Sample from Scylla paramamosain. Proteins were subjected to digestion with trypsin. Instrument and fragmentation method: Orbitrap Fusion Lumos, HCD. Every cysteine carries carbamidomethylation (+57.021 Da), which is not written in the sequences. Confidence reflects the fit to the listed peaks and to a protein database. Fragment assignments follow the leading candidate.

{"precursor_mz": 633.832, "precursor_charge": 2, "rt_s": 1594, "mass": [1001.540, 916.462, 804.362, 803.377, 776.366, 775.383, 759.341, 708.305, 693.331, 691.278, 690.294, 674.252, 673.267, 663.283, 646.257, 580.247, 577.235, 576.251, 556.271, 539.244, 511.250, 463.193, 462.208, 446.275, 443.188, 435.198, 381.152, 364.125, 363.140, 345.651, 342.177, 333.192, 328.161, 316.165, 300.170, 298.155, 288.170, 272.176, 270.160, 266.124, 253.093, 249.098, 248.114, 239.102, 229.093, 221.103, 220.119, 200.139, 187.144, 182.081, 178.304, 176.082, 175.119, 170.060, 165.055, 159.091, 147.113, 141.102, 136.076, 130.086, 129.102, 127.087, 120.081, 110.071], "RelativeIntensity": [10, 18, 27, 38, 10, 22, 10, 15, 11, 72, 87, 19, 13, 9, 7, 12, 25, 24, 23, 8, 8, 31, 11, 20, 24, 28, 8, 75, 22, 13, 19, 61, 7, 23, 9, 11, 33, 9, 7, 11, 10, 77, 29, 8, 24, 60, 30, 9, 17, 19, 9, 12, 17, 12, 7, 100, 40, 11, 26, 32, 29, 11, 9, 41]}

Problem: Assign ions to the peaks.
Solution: {"147.113": "y1", "333.192": "y2", "446.275": "y3", "1001.540": "y8", "266.124": "b2", "381.152": "b3", "708.305": "b6", "129.102": "y1-H2O", "130.086": "y1-NH3", "316.165": "y2-NH3", "248.114": "b2-H2O", "249.098": "b2-NH3", "363.140": "b3-H2O", "364.125": "b3-NH3", "462.208": "b4-H2O", "463.193": "b4-NH3", "576.251": "b5-H2O", "577.235": "b5-NH3", "690.294": "b6-H2O", "691.278": "b6-NH3", "345.651": "b6-H2O++", "803.377": "b7-H2O", "804.362": "b7-NH3", "916.462": "b8-H2O", "229.093": "internal NN", "253.093": "internal HD", "272.176": "internal LW-CO", "300.170": "internal LW", "328.161": "internal VNN", "342.177": "internal NNI", "443.188": "internal DVNN", "110.071": "imm. H", "159.091": "imm. W"}

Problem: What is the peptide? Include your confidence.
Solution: QHDVNNILWK
Match confidence: 0.99